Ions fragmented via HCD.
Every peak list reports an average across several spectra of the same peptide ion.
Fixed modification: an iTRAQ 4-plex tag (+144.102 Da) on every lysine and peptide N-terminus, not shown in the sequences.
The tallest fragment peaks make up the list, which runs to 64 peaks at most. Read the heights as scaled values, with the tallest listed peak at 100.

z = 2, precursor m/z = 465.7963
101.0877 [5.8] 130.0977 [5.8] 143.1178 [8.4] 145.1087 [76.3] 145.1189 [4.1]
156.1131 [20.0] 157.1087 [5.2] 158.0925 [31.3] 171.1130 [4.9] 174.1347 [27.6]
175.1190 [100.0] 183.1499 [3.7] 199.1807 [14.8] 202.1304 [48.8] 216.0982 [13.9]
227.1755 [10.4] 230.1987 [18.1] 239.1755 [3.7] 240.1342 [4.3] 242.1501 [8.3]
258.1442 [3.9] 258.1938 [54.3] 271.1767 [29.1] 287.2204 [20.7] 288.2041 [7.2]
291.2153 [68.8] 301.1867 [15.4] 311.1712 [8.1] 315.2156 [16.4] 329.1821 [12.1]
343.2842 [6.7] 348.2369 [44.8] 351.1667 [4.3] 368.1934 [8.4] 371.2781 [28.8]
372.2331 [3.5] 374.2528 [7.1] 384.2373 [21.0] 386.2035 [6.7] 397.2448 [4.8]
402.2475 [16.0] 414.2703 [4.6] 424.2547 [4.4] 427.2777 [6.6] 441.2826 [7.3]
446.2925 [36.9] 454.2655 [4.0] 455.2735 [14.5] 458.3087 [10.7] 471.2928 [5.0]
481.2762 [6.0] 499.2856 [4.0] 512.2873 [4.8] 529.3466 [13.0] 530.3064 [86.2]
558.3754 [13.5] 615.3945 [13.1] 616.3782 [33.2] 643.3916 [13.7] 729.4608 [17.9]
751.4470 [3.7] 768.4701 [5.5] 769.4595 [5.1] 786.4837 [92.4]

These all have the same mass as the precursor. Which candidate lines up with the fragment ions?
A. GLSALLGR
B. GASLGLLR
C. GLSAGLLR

Answer: C
b and y ions matched in the spectrum: 8 for A, 7 for B and 11 for C.

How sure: firm
Fragment assignments:
y1: 175.1190
b5: 530.3064
whole tag: 145.1087
b1: 202.1304
y6: 616.3782
y1-NH3: 158.0925
y2-NH3: 271.1767
a1: 174.1347
b3-H2O: 384.2373
a2: 287.2204
y7: 729.4608
b2: 315.2156
b3: 402.2475
int(LL-CO): 199.1807
b4-H2O: 455.2735
int(SAG): 216.0982
b6: 643.3916
a6: 615.3945
y5: 529.3466
int(LSAG): 329.1821
y4: 458.3087
int(LL): 227.1755
int(GL-CO): 143.1178
int(AGL): 242.1501
y4-NH3: 441.2826
y2: 288.2041
a3: 374.2528
y1-H2O: 157.1087
int(GL): 171.1130